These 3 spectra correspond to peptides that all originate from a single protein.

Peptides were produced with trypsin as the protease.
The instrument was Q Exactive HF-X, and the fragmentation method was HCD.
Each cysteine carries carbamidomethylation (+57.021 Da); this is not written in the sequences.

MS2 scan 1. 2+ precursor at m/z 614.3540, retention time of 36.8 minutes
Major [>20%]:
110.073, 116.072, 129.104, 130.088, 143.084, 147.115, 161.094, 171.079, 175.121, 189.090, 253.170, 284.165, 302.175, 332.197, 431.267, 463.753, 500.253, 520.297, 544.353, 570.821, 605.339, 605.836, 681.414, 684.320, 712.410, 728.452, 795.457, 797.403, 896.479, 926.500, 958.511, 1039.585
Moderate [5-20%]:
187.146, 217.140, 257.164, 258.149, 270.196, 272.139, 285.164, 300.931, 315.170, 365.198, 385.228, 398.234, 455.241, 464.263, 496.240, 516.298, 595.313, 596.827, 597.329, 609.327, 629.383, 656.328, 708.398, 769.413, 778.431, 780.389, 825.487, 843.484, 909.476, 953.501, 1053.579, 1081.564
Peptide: LRDDVLLNNR (99%)
Peak labels:
| m/z | ion |
|---|---|
| 175.121 | y1 |
| 253.170 | b2-NH3 |
| 270.196 | b2 |
| 272.139 | y2-NH3 |
| 385.228 | b3 |
| 500.253 | b4 |
| 516.298 | y4 |
| 605.836 | parent-NH3²⁺ |
| 629.383 | y5 |
| 712.410 | b6 |
| 728.452 | y6 |
| 825.487 | b7 |
| 843.484 | y7 |
| 958.511 | y8 |
| 1053.579 | b9 |
Probable second peptide in the scan: STLMNHIVGQK, 2+, precursor 614.34. Ions: y1 147.115, b2 189.090, b3 302.175, y3 332.197, y4 431.267, y5 544.353, y6 681.414, b6 684.320, y7 795.457, b8 896.479, y8 926.500, b9 953.501, y9 1039.585, b10 1081.564

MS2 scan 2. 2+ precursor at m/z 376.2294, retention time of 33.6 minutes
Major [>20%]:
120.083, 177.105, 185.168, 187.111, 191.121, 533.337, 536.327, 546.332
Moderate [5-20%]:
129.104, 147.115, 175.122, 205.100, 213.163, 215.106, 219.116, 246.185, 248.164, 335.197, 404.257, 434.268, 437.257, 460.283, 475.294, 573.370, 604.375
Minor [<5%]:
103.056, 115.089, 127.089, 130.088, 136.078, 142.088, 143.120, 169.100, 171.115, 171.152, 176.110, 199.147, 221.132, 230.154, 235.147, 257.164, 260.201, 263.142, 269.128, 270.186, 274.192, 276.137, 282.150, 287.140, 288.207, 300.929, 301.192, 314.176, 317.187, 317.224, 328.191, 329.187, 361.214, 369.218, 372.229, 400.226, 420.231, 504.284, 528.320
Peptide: FAVVSTK (90%)
Peak labels:
| m/z | ion |
|---|---|
| 120.083 | imm. F |
| 129.104 | y1-H2O |
| 130.088 | y1-NH3 |
| 147.115 | y1 |
| 191.121 | a2 |
| 219.116 | b2 |
| 230.154 | y2-H2O |
| 248.164 | y2 |
| 270.186 | int(AVV) |
| 317.187 | y3-H2O |
| 335.197 | y3 |
| 434.268 | y4 |
| 504.284 | b5 |
| 533.337 | y5 |
| 604.375 | y6 |

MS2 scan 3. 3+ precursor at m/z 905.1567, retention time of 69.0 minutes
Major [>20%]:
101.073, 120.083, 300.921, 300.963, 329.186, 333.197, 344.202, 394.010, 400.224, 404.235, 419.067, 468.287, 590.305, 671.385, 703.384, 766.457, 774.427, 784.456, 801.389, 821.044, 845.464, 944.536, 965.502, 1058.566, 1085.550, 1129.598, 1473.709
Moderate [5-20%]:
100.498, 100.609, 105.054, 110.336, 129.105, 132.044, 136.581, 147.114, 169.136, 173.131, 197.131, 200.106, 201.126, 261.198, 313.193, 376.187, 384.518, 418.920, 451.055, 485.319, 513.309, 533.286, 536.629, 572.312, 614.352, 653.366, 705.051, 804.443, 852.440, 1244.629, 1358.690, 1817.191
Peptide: SLQALTGLPVFLDNDANVAALGEAWK (99%)
Peak labels:
| m/z | ion |
|---|---|
| 101.073 | imm. Q |
| 120.083 | imm. F |
| 129.105 | y1-H2O |
| 147.114 | y1 |
| 169.136 | int(PV-CO) |
| 173.131 | a2 |
| 197.131 | int(PV) |
| 200.106 | int(QA) |
| 201.126 | b2 |
| 313.193 | int(LQA) |
| 329.186 | b3 |
| 333.197 | y2 |
| 344.202 | int(PVF) |
| 400.224 | b4 |
| 404.235 | y3 |
| 513.309 | b5 |
| 533.286 | y4 |
| 572.312 | int(PVFLD) |
| 590.305 | y5 |
| 614.352 | b6 |
| 653.366 | b7-H2O |
| 671.385 | b7 |
| 703.384 | y6 |
| 766.457 | b8-H2O |
| 774.427 | y7 |
| 784.456 | b8 |
| 845.464 | y8 |
| 944.536 | y9 |
| 965.502 | y18²⁺ |
| 1058.566 | y10 |
| 1129.598 | y11 |
| 1244.629 | y12 |
| 1358.690 | y13 |
| 1473.709 | y14 |

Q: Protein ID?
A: Glucokinase (glcK, A0A1D2LU08, Brochothrix thermosphacta).

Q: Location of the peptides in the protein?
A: FAVVSTK (17-23), SLQALTGLPVFLDNDANVAALGEAWK (100-125), LRDDVLLNNR (211-220).

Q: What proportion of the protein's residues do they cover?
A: A total of 43 of 321 residues (13%).